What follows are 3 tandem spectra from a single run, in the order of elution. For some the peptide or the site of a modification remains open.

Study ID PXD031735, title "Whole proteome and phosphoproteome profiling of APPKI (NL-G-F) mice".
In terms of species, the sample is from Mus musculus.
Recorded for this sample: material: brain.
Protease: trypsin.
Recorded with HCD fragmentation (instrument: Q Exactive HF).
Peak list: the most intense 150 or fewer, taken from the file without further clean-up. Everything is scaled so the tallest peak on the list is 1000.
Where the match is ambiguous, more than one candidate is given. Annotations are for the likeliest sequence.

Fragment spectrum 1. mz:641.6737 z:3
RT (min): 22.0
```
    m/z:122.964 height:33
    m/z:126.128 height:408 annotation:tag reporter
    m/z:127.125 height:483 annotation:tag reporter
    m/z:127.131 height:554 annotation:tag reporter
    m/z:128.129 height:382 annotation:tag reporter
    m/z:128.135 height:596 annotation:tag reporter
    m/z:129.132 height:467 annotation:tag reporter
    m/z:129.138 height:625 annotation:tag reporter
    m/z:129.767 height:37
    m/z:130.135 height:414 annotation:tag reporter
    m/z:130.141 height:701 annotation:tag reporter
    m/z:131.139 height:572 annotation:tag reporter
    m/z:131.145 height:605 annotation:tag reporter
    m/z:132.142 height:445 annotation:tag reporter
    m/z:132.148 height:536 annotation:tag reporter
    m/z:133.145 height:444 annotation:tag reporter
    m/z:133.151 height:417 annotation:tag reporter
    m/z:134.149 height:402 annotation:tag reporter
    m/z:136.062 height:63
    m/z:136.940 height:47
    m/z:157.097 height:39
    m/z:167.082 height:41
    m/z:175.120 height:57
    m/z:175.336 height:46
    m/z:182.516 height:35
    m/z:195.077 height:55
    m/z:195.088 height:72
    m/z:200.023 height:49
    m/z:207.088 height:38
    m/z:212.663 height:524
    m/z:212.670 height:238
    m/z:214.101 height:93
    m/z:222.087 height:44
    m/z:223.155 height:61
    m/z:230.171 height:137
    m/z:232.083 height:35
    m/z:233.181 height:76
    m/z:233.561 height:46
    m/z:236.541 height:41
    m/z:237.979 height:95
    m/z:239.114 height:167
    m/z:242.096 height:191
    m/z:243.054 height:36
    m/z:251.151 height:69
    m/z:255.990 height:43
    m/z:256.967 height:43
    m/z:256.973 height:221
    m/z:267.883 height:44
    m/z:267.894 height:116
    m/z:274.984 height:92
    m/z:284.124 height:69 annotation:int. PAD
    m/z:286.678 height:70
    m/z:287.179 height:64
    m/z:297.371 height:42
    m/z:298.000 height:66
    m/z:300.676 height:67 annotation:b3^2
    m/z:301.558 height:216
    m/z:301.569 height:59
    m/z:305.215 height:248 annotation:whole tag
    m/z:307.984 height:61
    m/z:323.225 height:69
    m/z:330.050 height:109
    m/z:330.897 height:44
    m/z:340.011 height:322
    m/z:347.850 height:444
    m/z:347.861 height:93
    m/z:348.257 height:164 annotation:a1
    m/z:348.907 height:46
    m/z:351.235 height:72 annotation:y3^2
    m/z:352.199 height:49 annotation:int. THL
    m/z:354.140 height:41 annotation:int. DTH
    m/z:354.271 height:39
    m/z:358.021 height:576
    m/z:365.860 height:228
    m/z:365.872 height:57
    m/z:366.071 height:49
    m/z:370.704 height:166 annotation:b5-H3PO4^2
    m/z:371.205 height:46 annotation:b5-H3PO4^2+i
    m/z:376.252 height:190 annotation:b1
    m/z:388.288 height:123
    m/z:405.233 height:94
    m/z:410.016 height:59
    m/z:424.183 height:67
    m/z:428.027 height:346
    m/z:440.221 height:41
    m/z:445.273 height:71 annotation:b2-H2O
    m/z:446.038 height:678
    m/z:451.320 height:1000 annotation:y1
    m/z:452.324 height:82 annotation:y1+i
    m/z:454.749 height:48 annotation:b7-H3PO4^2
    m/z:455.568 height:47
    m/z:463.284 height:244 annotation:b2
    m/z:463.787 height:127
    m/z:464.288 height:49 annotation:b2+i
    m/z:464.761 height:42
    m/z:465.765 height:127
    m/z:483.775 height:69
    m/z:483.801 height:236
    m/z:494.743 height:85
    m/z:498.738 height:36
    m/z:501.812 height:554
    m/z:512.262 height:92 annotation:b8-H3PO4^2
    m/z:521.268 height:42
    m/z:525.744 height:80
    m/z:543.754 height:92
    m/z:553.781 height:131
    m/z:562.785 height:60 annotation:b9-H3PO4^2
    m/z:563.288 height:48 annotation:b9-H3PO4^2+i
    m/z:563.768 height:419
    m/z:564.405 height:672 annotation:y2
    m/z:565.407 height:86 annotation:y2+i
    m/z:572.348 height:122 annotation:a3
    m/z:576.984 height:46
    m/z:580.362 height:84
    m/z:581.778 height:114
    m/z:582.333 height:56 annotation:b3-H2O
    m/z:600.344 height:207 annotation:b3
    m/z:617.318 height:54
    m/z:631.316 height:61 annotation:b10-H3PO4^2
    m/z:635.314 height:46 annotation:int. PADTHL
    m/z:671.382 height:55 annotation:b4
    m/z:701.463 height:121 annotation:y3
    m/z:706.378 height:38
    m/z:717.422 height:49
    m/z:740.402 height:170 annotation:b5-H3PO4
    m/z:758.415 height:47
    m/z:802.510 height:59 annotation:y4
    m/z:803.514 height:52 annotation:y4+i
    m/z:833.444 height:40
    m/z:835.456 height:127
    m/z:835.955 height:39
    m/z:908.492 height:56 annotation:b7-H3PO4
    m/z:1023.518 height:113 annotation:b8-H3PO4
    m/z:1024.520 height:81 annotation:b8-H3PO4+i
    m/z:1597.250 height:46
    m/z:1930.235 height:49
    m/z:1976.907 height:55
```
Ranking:
* [TMTpro]-ASHAS[Phospho]PADTHLK[TMTpro] (prob. 99%)
Precursor neutral mass: 1921.999 Da
Order not fixed by the main ion series: S5-D8

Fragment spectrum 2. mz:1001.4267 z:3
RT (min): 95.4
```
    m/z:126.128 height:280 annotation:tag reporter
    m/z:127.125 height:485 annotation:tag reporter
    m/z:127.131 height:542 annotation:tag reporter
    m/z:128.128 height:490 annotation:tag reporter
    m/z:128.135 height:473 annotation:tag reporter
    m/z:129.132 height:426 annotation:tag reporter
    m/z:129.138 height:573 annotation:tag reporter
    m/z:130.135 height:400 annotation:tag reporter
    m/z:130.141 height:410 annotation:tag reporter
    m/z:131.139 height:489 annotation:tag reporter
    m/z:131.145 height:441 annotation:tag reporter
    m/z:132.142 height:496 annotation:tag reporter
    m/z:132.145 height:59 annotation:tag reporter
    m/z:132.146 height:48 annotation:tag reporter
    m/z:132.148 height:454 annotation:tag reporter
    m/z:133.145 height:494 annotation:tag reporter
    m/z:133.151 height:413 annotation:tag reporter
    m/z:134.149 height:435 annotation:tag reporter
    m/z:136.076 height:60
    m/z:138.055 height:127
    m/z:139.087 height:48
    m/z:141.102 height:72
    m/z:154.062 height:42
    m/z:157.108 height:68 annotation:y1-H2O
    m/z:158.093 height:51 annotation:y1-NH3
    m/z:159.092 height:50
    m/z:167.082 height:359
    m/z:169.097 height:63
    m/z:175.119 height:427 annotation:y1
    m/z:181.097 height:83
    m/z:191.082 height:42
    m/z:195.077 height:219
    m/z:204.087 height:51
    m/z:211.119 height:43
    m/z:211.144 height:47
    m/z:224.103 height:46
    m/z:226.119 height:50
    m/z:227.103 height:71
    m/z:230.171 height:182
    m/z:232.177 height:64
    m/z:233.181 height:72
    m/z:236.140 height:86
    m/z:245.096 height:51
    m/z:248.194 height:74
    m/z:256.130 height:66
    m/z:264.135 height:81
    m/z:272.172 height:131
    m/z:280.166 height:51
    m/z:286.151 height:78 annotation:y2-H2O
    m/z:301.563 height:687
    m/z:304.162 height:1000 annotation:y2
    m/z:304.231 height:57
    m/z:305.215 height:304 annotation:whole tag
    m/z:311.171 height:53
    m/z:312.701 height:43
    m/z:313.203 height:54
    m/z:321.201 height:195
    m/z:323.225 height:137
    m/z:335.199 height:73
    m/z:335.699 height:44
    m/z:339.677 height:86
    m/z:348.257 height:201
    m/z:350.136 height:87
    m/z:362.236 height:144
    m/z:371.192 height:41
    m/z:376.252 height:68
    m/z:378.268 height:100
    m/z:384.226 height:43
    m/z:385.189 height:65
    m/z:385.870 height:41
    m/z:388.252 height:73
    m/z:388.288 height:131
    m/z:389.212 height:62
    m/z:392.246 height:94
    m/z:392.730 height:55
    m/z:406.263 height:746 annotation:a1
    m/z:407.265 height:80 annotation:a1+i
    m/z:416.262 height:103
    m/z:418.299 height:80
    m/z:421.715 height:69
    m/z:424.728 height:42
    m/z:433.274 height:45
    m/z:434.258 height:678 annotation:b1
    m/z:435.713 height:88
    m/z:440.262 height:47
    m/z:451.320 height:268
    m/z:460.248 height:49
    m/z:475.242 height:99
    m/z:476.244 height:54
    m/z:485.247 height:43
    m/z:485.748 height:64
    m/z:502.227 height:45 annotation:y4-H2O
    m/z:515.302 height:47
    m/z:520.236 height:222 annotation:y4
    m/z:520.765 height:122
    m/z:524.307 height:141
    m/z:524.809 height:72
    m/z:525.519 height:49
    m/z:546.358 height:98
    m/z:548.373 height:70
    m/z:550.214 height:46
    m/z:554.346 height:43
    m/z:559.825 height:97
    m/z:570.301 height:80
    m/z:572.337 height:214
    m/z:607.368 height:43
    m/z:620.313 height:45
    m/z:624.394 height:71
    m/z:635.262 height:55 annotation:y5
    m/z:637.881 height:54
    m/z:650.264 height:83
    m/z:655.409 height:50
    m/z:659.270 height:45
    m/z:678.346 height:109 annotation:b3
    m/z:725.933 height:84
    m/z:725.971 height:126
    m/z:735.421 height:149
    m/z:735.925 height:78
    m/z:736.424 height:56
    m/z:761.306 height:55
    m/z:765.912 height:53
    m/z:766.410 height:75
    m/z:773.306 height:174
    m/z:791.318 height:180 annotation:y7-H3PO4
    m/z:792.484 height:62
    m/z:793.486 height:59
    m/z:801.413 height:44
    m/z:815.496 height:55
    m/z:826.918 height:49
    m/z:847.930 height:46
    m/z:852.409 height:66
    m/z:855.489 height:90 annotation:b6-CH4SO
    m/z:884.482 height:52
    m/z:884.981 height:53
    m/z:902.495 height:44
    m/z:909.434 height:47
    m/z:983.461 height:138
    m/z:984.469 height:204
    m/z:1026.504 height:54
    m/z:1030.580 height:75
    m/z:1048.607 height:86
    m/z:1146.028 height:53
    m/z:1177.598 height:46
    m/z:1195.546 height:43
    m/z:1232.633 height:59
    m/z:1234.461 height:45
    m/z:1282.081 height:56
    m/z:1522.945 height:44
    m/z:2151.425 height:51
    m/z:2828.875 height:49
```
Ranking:
* [TMTpro]-EPM[Oxidation]VAAVAALTDARDS[Phospho]DSS[Phospho]DTDER (prob. 35%)
* [TMTpro]-EPM[Oxidation]VAAVAALTDARDS[Phospho]DS[Phospho]SDTDER (prob. 30%)
* [TMTpro]-EPM[Oxidation]VAAVAALT[Phospho]DARDSDSS[Phospho]DTDER (prob. 10%)
* [TMTpro]-EPM[Oxidation]VAAVAALT[Phospho]DARDSDS[Phospho]SDTDER (prob. 10%)
Precursor neutral mass: 3001.258 Da

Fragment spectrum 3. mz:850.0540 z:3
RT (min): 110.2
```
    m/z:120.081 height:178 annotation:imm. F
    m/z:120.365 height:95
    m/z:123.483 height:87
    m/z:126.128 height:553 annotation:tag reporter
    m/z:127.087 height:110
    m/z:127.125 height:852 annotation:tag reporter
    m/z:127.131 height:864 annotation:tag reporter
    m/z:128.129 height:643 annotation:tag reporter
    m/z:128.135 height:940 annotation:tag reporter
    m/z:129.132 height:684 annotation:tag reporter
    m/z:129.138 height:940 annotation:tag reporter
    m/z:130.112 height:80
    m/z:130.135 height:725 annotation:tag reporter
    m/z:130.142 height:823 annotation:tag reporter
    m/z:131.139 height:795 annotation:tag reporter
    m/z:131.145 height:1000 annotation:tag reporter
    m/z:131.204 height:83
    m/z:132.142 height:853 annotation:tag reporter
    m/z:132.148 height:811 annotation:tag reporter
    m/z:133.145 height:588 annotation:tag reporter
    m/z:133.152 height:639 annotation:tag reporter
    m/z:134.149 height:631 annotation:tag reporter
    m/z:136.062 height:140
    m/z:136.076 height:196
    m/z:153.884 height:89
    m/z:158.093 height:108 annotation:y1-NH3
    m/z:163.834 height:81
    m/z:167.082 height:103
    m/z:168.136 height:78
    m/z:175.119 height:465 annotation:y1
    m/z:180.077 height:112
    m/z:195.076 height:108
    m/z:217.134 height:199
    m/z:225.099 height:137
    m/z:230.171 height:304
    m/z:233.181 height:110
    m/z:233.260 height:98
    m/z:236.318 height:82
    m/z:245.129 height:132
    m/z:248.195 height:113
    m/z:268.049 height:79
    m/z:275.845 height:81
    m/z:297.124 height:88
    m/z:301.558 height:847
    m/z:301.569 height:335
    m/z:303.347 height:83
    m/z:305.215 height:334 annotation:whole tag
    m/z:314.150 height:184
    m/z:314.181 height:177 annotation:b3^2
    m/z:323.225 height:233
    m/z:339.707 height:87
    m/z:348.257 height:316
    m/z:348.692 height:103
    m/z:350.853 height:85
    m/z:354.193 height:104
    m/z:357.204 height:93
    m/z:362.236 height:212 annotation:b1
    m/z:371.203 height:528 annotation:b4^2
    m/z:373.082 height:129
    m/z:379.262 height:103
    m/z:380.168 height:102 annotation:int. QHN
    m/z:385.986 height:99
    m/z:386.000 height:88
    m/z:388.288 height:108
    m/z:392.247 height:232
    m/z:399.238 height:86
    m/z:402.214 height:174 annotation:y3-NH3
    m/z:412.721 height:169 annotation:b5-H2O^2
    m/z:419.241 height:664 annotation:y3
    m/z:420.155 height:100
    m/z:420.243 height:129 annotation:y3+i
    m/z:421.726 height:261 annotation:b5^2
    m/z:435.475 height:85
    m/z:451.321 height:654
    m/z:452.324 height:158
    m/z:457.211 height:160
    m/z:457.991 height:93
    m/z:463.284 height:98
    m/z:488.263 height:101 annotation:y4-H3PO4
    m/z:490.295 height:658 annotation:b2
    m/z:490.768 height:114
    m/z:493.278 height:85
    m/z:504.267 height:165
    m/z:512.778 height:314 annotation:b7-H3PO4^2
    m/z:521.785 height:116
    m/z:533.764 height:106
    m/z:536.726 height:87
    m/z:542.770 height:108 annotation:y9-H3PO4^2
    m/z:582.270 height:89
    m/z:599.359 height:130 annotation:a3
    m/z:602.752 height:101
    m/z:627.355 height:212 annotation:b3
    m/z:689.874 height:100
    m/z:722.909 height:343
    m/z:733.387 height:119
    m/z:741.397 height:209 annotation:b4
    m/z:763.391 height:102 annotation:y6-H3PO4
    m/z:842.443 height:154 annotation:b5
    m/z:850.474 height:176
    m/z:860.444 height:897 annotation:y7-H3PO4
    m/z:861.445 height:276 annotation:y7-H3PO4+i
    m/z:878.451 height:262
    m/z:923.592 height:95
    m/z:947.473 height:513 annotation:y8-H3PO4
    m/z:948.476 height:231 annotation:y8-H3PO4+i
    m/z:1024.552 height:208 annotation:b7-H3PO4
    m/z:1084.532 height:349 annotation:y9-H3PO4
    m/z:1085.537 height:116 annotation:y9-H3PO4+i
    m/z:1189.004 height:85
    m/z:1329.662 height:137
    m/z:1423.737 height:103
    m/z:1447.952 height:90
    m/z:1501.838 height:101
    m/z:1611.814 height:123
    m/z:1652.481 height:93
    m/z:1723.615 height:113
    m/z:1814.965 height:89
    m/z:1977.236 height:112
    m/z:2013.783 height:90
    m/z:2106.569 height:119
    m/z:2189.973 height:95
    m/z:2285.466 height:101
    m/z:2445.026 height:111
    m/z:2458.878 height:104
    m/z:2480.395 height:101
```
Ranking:
* [TMTpro]-GQHNTLS[Phospho]PFHSPFQS[Phospho]PFR (prob. 80%)
* [TMTpro]-GQHNTLS[Phospho]PFHS[Phospho]PFQSPFR (prob. 15%)
Precursor neutral mass: 2547.140 Da